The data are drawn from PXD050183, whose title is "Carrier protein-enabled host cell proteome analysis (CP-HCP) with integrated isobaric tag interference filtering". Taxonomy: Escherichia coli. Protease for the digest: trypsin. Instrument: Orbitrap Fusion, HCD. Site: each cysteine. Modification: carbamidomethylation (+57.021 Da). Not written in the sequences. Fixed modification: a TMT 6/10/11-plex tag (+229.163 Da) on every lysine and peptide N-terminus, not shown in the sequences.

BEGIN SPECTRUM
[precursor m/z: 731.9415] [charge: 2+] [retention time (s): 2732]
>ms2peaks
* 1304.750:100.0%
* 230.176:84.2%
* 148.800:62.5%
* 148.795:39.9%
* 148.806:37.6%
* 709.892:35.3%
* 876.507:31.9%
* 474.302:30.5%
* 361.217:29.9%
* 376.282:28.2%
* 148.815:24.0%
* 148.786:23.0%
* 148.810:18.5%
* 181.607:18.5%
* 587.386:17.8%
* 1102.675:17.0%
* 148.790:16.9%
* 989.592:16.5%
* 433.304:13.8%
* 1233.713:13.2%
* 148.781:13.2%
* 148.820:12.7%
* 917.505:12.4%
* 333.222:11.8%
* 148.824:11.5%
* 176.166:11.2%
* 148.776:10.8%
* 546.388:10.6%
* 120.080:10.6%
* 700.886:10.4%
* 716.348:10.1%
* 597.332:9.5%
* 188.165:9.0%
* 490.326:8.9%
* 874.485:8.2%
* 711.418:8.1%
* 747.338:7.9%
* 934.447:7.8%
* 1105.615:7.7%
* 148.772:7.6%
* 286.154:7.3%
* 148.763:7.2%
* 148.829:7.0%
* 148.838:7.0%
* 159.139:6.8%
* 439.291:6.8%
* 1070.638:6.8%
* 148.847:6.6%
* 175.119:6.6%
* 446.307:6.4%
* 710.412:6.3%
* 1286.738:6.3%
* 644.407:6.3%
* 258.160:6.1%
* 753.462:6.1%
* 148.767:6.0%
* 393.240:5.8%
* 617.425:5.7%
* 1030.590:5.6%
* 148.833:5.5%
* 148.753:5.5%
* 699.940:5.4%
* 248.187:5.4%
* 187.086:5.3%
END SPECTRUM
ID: MLLGSGELGK (99%)
Monoisotopic mass: 1461.8631 Da | Error: +3.7 ppm | Intensity explained: 24% | Protein's organism: Escherichia coli | Precursor neutral mass: 1461.868 Da | Residues the ladder does not order: S5-E7
Fragment ions: 333.222 a1; 361.217 b1; 376.282 y1; 433.304 y2; 446.307 a2; 474.302 b2; 546.388 y3; 587.386 b3; 644.407 b4; 876.507 y7; 917.505 b7; 989.592 y8; 1030.590 b8; 1102.675 y9